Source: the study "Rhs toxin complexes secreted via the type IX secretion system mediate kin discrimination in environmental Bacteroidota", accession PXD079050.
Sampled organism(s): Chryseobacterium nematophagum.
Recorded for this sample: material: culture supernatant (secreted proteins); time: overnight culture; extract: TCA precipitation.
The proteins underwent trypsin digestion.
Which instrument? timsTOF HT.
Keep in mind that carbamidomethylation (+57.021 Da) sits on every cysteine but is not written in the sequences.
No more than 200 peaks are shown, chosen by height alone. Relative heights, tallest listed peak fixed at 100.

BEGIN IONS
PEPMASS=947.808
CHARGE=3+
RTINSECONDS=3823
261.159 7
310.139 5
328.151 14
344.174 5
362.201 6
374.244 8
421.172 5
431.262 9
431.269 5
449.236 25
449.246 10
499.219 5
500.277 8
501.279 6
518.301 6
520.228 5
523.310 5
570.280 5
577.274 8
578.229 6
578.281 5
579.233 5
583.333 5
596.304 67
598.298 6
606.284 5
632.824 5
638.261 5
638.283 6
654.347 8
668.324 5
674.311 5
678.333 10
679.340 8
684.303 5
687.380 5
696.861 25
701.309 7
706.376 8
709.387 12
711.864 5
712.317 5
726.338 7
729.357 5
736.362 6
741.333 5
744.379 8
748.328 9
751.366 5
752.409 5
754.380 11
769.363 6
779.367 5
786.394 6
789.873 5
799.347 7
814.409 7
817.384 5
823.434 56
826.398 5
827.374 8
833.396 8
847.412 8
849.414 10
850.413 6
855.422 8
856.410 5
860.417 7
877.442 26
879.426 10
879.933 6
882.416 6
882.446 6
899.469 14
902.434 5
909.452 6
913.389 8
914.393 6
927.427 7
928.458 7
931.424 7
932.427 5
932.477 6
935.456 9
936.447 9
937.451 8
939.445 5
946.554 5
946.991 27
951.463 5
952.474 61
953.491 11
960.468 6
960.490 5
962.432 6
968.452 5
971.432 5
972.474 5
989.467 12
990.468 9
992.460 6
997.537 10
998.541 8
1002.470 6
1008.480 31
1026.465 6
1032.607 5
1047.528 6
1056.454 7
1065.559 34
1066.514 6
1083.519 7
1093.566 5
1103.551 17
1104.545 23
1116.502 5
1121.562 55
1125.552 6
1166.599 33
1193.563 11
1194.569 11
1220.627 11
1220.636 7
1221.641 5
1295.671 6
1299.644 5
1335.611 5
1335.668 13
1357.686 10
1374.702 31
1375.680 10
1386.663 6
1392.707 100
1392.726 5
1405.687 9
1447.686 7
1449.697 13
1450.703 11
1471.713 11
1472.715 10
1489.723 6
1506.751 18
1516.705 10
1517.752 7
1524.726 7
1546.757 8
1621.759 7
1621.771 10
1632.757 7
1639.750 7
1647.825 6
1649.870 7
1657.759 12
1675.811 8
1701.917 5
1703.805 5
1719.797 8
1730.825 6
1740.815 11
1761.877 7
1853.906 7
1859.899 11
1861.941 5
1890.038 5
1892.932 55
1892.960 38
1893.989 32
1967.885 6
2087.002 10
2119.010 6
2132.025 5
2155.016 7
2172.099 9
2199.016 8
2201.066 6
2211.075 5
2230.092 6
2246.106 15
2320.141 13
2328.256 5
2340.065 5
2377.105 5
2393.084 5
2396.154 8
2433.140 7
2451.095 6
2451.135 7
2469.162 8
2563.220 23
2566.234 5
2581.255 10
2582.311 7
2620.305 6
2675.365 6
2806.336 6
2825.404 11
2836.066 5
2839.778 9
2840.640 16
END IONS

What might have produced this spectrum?
LFLGSSTGNMLVDNPETLENIFSNTK, probability 99%

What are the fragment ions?
261.159 b2, 310.139 int. PET-H2O, 328.151 int. PET, 362.201 y3, 374.244 b3, 431.262 b4, 449.236 y4, 518.301 b5, 570.280 int. PETLE, 596.304 y5, 696.861 y12²⁺, 706.376 b7, 709.387 y6, 823.434 y7, 860.417 b9-NH3, 877.442 b9, 935.456 y8-NH3, 952.474 y8, 1008.480 b10, 1065.559 y9, 1093.566 a11, 1103.551 b11-H2O, 1104.545 b11-NH3, 1121.562 b11, 1166.599 y10, 1220.636 b12, 1221.641 b12 iso1, 1295.671 y11, 1335.668 b13, 1374.702 y12-H2O, 1375.680 y12-NH3, 1392.707 y12, 1449.697 b14, 1450.703 b14 iso1, 1489.723 y13-NH3, 1506.751 y13, 1546.757 b15, 1621.771 y14, 1675.811 b16, 1703.805 y15-NH3, 2119.010 y19-NH3, 2246.106 b21, 2451.135 y23-NH3, 2563.220 y24-H2O, 2581.255 y24

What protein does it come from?
Dihydroorotase (D1632_04450, A0A3M7LFV7), residues 145 to 170; number of other genes with the same peptide: 1.

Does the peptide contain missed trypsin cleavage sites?
No.